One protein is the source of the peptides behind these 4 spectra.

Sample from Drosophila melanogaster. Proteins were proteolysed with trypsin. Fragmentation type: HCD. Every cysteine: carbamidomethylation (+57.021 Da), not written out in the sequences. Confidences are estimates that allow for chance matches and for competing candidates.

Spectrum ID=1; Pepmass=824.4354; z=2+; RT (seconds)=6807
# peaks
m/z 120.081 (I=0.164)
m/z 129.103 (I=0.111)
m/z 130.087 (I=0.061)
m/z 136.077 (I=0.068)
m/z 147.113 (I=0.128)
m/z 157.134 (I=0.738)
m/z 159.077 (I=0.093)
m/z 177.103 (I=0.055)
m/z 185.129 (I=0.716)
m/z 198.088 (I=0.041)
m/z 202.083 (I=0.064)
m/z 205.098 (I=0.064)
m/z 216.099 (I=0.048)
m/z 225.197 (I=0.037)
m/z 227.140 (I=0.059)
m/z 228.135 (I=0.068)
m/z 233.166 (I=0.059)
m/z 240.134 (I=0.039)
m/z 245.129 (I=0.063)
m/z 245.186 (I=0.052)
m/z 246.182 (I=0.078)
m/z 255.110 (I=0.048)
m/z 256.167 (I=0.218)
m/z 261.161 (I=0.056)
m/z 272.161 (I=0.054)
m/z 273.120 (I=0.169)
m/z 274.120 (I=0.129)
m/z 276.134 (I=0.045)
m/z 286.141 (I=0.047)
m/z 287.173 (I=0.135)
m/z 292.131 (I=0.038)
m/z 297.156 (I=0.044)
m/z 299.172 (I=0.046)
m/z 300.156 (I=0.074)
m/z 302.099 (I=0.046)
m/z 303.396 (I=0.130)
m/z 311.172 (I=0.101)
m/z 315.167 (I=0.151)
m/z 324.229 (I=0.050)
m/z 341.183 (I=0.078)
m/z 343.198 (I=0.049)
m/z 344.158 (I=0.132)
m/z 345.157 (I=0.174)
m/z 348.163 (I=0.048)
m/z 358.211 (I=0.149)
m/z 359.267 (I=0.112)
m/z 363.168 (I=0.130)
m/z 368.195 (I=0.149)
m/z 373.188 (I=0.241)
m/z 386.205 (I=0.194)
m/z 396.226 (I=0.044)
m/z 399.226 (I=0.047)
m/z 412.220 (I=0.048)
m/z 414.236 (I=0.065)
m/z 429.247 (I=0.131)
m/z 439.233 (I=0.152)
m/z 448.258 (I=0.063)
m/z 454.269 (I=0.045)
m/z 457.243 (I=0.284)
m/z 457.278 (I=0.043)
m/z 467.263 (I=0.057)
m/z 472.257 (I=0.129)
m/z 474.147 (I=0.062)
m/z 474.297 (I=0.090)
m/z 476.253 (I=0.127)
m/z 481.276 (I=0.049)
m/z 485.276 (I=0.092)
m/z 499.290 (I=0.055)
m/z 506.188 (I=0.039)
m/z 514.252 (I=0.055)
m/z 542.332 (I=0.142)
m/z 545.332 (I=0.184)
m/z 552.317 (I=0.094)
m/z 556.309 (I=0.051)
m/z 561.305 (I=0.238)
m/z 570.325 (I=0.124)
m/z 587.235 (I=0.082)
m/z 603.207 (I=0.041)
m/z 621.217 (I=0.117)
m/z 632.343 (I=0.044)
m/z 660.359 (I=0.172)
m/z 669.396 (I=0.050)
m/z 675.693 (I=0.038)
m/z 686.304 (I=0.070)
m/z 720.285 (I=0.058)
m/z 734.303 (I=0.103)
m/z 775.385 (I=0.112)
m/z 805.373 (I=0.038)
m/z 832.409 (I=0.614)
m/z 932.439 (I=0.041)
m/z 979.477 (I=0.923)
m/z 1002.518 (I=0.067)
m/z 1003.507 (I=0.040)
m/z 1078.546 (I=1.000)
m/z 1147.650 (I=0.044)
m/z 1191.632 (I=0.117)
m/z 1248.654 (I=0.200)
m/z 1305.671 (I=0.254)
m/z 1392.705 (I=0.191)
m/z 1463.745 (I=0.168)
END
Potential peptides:
1. AIASGGIVFGDDADLVK, probability 0.99
Peak assignments: imm(F) = 120.081 | y1-H2O = 129.103 | y1-NH3 = 130.087 | y1 = 147.113 | a2 = 157.134 | int(AS) = 159.077 | int(FG-CO) = 177.103 | b2 = 185.129 | int(ASG-H2O) = 198.088 | int(SGG) = 202.083 | int(FG) = 205.098 | int(ASG) = 216.099 | int(GGI) = 228.135 | y2 = 246.182 | b3 = 256.167 | int(IAS) = 272.161 | int(ASGG) = 273.120 | int(ADL) = 300.156 | int(DDA) = 302.099 | int(SGGI) = 315.167 | b4 = 343.198 | y3 = 359.267 | int(ADLV) = 399.226 | a6 = 429.247 | b6-H2O = 439.233 | b6 = 457.243 | y4 = 474.297 | a7 = 542.332 | y5 = 545.332 | b7-H2O = 552.317 | b7 = 570.325 | y6 = 660.359 | b8 = 669.396 | y7 = 775.385 | y8 = 832.409 | y9 = 979.477 | y10 = 1078.546 | y11 = 1191.632 | y12 = 1248.654 | y13 = 1305.671 | y14 = 1392.705 | y15 = 1463.745

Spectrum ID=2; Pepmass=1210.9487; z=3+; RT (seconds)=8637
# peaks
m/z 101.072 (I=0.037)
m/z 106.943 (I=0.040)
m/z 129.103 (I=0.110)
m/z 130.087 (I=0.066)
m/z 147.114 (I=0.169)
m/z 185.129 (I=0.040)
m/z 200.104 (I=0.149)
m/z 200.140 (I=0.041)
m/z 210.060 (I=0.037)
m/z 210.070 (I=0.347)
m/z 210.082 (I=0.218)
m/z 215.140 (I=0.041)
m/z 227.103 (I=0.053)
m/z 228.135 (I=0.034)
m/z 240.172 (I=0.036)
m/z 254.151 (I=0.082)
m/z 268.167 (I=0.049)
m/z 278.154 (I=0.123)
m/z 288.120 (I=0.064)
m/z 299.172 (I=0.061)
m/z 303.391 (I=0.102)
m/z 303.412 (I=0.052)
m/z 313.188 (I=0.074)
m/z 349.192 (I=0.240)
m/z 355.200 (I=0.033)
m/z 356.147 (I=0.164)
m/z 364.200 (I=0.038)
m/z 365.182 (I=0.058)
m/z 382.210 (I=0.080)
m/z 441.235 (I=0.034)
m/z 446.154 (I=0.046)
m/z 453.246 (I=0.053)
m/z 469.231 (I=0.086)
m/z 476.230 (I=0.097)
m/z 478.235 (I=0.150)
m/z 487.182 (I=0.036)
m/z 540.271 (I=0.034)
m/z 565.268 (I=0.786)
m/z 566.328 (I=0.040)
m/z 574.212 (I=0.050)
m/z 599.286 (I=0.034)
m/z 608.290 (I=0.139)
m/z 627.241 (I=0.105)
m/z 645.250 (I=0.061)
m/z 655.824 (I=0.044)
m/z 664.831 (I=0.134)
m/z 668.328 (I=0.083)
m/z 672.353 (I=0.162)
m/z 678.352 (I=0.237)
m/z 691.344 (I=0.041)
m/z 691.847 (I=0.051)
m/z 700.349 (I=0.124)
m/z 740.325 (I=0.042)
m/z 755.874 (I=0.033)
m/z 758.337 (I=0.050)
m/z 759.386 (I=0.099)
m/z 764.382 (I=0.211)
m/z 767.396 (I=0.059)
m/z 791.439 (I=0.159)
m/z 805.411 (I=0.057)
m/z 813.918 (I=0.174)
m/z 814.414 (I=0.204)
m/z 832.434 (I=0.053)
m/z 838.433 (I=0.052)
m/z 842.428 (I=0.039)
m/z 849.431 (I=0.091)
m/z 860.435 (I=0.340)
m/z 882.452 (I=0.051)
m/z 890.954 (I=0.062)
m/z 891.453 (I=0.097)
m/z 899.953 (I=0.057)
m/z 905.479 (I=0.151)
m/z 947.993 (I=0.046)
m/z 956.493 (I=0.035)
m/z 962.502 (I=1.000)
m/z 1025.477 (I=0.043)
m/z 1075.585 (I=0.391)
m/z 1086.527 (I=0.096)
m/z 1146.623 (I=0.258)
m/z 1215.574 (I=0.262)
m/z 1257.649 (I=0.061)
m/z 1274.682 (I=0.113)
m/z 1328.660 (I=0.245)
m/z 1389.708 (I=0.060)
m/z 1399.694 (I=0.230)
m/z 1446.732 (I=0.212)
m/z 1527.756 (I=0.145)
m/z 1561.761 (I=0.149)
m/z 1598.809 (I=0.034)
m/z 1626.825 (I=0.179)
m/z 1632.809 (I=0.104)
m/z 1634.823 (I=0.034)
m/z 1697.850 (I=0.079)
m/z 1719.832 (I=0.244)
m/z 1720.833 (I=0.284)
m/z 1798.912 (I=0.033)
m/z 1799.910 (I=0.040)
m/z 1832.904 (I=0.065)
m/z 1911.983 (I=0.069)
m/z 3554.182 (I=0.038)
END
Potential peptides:
1. TMSRPVSTPEEIAQVATISAN[Deamidated]GDQAIGNLISEAMK, probability 0.99
Peak assignments: imm(Q) = 101.072 | y1-H2O = 129.103 | y1-NH3 = 130.087 | y1 = 147.114 | int(IA) = 185.129 | int(AQ) = 200.104 | int(QV-CO) = 200.140 | int(TI) = 215.140 | int(PE) = 227.103 | int(QV) = 228.135 | y2 = 278.154 | int(SEA) = 288.120 | int(AQV) = 299.172 | int(IAQ) = 313.188 | y3 = 349.192 | int(PEE) = 356.147 | y8 2+ = 453.246 | int(PEEI) = 469.231 | b4 = 476.230 | y4 = 478.235 | int(PEEIA) = 540.271 | y5 = 565.268 | b11-H2O 2+ = 599.286 | b11 2+ = 608.290 | b12-H2O 2+ = 655.824 | b12 2+ = 664.831 | int(PEEIAQ) = 668.328 | b6 = 672.353 | y6 = 678.352 | b13-H2O 2+ = 691.344 | b13-H2O 2+ 13C = 691.847 | b13 2+ = 700.349 | b14-NH3 2+ = 755.874 | b7 = 759.386 | b14 2+ = 764.382 | y7 = 791.439 | b15 2+ = 813.918 | b15 2+ 13C = 814.414 | a8 = 832.434 | b8-H2O = 842.428 | b16 2+ = 849.431 | b8 = 860.435 | b17-H2O 2+ = 890.954 | b17-NH3 2+ = 891.453 | b17 2+ = 899.953 | y8 = 905.479 | b18-NH3 2+ = 947.993 | b18 2+ = 956.493 | y9 = 962.502 | y10 = 1075.585 | b10 = 1086.527 | y11 = 1146.623 | b11 = 1215.574 | y12-NH3 = 1257.649 | y12 = 1274.682 | b12 = 1328.660 | y13 = 1389.708 | b13 = 1399.694 | y14 = 1446.732 | b14 = 1527.756 | y15 = 1561.761 | b15 = 1626.825 | y16 = 1632.809 | b16 = 1697.850 | y17 = 1719.832 | y17 13C = 1720.833 | b17 = 1798.912 | b17 13C = 1799.910 | y18 = 1832.904 | b18 = 1911.983

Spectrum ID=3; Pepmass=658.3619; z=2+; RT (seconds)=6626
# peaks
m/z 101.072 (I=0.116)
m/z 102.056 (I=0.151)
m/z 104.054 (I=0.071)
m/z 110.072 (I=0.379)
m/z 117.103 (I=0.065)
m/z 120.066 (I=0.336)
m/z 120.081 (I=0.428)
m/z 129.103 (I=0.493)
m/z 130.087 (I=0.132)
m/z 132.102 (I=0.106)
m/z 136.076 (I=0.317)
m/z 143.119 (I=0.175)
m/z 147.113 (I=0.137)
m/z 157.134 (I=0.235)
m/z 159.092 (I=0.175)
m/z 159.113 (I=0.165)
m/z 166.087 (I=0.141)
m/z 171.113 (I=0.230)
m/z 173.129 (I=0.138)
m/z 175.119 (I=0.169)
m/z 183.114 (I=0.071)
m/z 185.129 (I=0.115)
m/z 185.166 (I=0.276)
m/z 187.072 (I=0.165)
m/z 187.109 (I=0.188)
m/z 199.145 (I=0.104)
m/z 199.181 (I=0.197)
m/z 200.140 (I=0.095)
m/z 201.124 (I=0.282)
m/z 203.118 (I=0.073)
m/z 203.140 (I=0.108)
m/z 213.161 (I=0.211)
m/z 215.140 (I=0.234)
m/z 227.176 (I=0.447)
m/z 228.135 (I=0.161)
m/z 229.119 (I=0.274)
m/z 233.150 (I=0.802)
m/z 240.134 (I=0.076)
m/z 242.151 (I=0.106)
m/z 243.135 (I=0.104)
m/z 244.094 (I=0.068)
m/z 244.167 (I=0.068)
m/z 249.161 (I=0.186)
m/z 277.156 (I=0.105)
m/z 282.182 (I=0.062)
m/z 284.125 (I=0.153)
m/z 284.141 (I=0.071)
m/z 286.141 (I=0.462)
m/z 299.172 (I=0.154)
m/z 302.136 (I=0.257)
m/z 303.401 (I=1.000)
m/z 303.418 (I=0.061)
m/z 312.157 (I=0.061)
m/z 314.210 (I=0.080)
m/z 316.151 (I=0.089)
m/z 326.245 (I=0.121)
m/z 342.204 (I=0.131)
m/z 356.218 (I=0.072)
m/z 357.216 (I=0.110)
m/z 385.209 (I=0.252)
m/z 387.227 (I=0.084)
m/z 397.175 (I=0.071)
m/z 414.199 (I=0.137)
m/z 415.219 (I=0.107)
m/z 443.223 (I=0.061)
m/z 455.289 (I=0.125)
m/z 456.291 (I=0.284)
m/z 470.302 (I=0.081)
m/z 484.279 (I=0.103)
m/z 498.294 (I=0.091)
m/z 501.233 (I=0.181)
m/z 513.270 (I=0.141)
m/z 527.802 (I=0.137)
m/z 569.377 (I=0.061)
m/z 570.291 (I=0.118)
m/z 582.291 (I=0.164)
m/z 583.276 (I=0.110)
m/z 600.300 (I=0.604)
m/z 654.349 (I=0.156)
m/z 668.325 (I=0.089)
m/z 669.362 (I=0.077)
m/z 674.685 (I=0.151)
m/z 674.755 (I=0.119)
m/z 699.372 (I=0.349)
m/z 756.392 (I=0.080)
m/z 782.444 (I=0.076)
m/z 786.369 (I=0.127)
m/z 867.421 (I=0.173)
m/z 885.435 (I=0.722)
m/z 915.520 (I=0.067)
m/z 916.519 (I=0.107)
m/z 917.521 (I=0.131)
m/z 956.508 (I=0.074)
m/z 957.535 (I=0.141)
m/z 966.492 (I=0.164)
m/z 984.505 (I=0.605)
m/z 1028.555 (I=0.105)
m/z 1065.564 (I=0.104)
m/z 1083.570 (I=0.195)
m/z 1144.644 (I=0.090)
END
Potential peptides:
1. VSDLGQVGEVVIT, probability 0.99
Peak assignments: imm(Q) = 101.072 | y1-H2O = 102.056 | y1 = 120.066 | a2 = 159.113 | b2 = 187.109 | y2-H2O = 215.140 | y2 = 233.150 | b3-H2O = 284.125 | int(DLG) = 286.141 | int(LGQ) = 299.172 | b3 = 302.136 | y3-H2O = 314.210 | int(SDL) = 316.151 | int(VGEV) = 385.209 | a4 = 387.227 | int(DLGQ) = 414.199 | b4 = 415.219 | b6-H2O = 582.291 | b6-NH3 = 583.276 | b6 = 600.300 | b7 = 699.372 | b8 = 756.392 | b9-H2O = 867.421 | b9 = 885.435 | a10 = 956.508 | b10-H2O = 966.492 | b10 = 984.505 | b11-H2O = 1065.564 | b11 = 1083.570

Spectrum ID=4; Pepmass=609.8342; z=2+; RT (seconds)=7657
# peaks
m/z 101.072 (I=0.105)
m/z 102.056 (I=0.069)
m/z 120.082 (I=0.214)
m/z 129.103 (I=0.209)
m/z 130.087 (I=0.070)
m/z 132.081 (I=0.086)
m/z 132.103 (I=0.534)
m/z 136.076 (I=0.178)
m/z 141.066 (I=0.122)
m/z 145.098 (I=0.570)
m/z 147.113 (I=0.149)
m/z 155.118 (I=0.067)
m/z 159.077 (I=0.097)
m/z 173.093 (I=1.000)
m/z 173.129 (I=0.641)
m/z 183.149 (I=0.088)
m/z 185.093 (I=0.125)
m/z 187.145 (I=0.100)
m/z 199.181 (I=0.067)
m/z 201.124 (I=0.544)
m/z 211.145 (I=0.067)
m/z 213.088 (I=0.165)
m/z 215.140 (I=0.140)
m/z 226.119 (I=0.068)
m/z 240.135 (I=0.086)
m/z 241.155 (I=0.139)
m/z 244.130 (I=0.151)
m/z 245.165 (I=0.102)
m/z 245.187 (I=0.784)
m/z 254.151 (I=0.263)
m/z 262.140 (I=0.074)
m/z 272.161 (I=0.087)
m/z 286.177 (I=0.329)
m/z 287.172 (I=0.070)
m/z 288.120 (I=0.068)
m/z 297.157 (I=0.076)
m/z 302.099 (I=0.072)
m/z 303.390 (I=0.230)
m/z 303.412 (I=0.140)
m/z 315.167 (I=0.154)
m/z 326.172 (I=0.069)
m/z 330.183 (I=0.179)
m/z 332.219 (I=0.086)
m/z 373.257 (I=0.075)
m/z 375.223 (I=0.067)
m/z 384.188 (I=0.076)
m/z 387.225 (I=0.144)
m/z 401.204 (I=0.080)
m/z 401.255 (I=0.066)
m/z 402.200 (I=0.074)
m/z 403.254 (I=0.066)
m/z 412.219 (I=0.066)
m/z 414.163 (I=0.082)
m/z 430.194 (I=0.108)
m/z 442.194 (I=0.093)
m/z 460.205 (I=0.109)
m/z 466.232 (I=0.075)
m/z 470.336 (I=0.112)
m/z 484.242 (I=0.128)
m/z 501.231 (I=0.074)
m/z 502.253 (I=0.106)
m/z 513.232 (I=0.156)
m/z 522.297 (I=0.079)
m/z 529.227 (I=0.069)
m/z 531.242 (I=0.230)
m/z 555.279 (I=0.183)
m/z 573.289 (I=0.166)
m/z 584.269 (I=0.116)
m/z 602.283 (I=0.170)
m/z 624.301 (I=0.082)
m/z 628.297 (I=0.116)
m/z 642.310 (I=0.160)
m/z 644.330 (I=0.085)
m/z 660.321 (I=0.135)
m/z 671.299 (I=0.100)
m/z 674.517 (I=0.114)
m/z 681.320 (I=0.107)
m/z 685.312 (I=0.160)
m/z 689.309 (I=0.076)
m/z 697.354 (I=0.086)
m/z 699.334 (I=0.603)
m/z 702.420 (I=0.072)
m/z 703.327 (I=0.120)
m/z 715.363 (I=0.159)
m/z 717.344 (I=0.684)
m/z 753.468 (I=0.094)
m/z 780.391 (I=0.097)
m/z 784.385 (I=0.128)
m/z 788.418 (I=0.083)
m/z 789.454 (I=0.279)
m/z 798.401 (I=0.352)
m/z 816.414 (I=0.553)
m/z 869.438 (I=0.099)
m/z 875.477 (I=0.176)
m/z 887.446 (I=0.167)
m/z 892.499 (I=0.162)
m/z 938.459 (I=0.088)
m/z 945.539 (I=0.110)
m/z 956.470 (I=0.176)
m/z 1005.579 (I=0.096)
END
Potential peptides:
1. TAITDASGVASLL, probability 0.99
Peak assignments: y1 = 132.103 | int(AS-H2O) = 141.066 | a2 = 145.098 | int(AS) = 159.077 | b2 = 173.093 | int(SL-CO) = 173.129 | int(IT-CO) = 187.145 | int(SL) = 201.124 | int(IT) = 215.140 | int(SGV-H2O) = 226.119 | int(SGV) = 244.130 | y2 = 245.187 | int(ASL-H2O) = 254.151 | int(ASL) = 272.161 | b3 = 286.177 | int(TDA) = 288.120 | int(ASGV) = 315.167 | y3 = 332.219 | b4 = 387.225 | int(AITD) = 401.204 | y4 = 403.254 | b5-H2O = 484.242 | b5 = 502.253 | b6-H2O = 555.279 | b6 = 573.289 | b7-H2O = 642.310 | b7 = 660.321 | b8-H2O = 699.334 | b8 = 717.344 | a9 = 788.418 | b9-H2O = 798.401 | b9 = 816.414 | b10-H2O = 869.438 | b10 = 887.446 | b11-H2O = 956.470

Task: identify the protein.
Heat shock protein 60A (Hsp60A, O02649).

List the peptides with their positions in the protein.
TMSRPVSTPEEIAQVATISANGDQAIGNLISEAMK (153-187), AIASGGIVFGDDADLVK (313-329), VSDLGQVGEVVIT (335-347), TAITDASGVASLL (523-535).

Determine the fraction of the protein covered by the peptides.
Sequence coverage is 14% (78 of 573 residues).